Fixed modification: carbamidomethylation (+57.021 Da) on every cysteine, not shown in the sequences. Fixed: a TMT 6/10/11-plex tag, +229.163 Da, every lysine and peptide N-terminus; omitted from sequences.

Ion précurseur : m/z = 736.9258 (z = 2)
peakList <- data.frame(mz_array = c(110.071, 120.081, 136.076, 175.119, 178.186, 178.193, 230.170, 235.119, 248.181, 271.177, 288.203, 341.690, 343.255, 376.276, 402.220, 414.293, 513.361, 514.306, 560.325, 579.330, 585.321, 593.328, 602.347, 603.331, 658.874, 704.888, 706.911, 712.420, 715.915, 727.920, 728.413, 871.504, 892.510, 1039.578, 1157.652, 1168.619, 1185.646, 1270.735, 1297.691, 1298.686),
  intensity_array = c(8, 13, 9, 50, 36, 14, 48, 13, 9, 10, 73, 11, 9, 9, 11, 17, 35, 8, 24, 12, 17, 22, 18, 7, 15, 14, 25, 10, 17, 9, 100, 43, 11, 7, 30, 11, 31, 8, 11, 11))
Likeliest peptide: SERPPIFEIR
ID confidence: fairly confident
Mods: only the fixed ones
Chemical formula: C64[13C]4H110N17[15N]O18
Theoretical neutral mass: 1471.8350 Da
Precursor mass error: +1.4 ppm
Matched intensity: 60%
Bond coverage: 4 of 9
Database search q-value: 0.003
Precursor neutral mass: 1471.837 Da
Residues whose order the peaks leave open: S1-E2, P4-E8
Annotation: 175.119 = y1 +R, 288.203 = y2 +I, 871.504 = y7, 514.306 = y8^2 +R, 602.347 = b3 +SER, 1185.646 = b8, 593.328 = b8^2, 271.177 = y2-NH3, 585.321 = b3-NH3, 892.510 = b6-NH3, 1039.578 = b7-NH3, 1168.619 = b8-NH3, 1157.652 = a8, 727.920 = p-H2O^2, 728.413 = p-NH3^2, 120.081 = imm(F), 230.170 = tag ion

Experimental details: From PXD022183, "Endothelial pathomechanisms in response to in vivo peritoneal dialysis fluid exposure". Taxon: Homo sapiens. The protease here was trypsin. Spectra were acquired by HCD fragmentation; the instrument was Q Exactive.